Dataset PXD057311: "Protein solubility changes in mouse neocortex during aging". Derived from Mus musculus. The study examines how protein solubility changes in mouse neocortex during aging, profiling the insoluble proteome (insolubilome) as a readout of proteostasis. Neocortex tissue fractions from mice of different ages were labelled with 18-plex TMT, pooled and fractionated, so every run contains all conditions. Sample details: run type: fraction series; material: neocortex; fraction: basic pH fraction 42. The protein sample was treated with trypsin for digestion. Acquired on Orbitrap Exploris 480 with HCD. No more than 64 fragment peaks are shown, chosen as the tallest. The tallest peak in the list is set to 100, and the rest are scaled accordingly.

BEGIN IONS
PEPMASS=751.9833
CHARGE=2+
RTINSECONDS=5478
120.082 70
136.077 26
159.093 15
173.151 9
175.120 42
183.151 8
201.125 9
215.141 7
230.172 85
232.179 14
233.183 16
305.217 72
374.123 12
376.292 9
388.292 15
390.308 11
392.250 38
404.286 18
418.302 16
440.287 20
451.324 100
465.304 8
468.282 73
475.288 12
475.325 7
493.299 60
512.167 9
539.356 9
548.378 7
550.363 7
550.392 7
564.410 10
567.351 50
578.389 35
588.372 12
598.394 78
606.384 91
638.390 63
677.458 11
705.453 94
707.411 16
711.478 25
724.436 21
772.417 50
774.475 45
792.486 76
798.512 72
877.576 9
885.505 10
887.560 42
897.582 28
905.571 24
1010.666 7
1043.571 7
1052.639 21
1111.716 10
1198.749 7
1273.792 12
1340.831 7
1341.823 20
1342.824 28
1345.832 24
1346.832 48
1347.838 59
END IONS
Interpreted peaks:
451.324	y1
598.394	y2
711.478	y3
798.512	y4
897.582	y5
1010.666	y6
1111.716	y7
392.250	b1
493.299	b2
606.384	b3
705.453	b4
792.486	b5
905.571	b6
1052.639	b7
440.287	y5-H2O(2+)
475.288	b2-H2O
588.372	b3-H2O
774.475	b5-H2O
887.560	b6-H2O
465.304	a2
578.389	a3
677.458	a4
877.576	a6
201.125	internal SI
215.141	internal TI
120.082	immonium F
305.217	intact tag
Interpretation: (+304.21)-STIVSIFK(+304.21)
Est. probability: 99%
Modified residues: a TMTpro tag on the N-terminus and a TMTpro tag on K8 | Calculated mass: 1501.9365 Da | Share of listed intensity explained: 56% | Organism: Mus musculus | Order not fixed by the main ion series: none